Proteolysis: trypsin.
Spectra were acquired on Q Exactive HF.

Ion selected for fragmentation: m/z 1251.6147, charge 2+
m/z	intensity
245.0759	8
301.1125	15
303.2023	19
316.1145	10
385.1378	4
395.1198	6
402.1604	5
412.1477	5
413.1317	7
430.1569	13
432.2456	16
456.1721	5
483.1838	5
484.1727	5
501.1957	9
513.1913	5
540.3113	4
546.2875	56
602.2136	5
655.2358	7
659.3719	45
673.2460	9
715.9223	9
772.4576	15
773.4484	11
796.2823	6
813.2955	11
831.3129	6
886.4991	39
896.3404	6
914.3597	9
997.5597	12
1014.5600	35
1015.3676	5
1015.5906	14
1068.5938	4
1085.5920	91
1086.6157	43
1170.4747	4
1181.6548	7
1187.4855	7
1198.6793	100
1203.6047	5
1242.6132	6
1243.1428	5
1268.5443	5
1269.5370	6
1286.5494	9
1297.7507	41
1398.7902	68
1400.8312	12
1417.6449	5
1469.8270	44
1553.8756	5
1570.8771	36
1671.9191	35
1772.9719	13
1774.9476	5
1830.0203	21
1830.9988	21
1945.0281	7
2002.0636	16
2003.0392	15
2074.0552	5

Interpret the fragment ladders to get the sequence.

A precursor at m/z 1251.6147 with charge 2+ means a neutral mass of 2501.215 Da.

Starting from water plus a proton (19.018), the y series reads from the C-terminus:
y(n) 303.2023: +284.1845 = a gap, perhaps K + R
y(n) 432.2456: +129.0433 = E
y(n) 546.2875: +114.0419 = N
y(n) 659.3719: +113.0844 = L/I
y(n) 772.4576: +113.0857 = L/I
y(n) 886.4991: +114.0415 = N
y(n) 1014.5600: +128.0609 = Q
y(n) 1085.5920: +71.0320 = A
y(n) 1198.6793: +113.0873 = L/I
y(n) 1297.7507: +99.0714 = V
y(n) 1398.7902: +101.0395 = T
y(n) 1469.8270: +71.0368 = A
y(n) 1570.8771: +101.0501 = T
y(n) 1671.9191: +101.0420 = T
y(n) 1772.9719: +101.0528 = T
y(n) 1945.0281: +172.0562 = a gap, perhaps D + G
y(n) 2002.0636: +57.0355 = G
The whole peptide (MH+) lies 500.16 above the last y ion, matching an unresolved gap

b ladder as read from the N-terminus, with a proton (1.007) as the base:
b(n) 301.1125: +300.1052 = a gap, perhaps H + Y, or N + W
b(n) 430.1569: +129.0444 = E
b(n) 501.1957: +71.0388 = A
b(n) 673.2460: +172.0503 = a gap, perhaps D + G
b(n) 831.3129: +158.0669 = a gap, perhaps A + S, or G + T
b(n) 1417.6449: +586.3320 = an unresolved gap

Between the cleavages of b 673.2460 and y 1945.0281, by the precursor mass: 115.04 = D
Between the cleavages of b 673.2460 and y 1772.9719, by the precursor mass: 57.01 = G

That gives [300.1052 Da]EAGDGTTTATVLAQNLLNE[284.1845 Da]; these steps do not settle the rest. L is written for L/I.

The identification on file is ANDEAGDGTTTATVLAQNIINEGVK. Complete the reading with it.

The gap of 300.1052 is AND, calculated 300.107.
The gap of 284.1845 is GVK, calculated 284.185.
The peptide's calculated mass is 2501.225 Da.

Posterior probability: 0.99
Fragment assignments: y11 1198.6793, y10 1085.5920, y13 1398.7902, y5 546.2875, y6 659.3719, y14 1469.8270, y12 1297.7507, y8 886.4991, y15 1570.8771, y9 1014.5600, y16 1671.9191, y18 1830.0203, y3 303.2023, y20 2002.0636, y4 432.2456, y7 772.4576, b3 301.1125, y17 1772.9719, b4 430.1569, b9-H2O 813.2955, int(DEA) 316.1145, b14-H2O 1286.5494, b7 673.2460, b5 501.1957, b10-H2O 914.3597, int(DE) 245.0759, y19 1945.0281, b4-NH3 413.1317, b13-H2O 1187.4855, b7-H2O 655.2358, y11-NH3 1181.6548, b9 831.3129, precursor-H2O++ 1242.6132, b15 1417.6449, b5-NH3 484.1727, b5-H2O 483.1838, b4-H2O 412.1477, a4 402.1604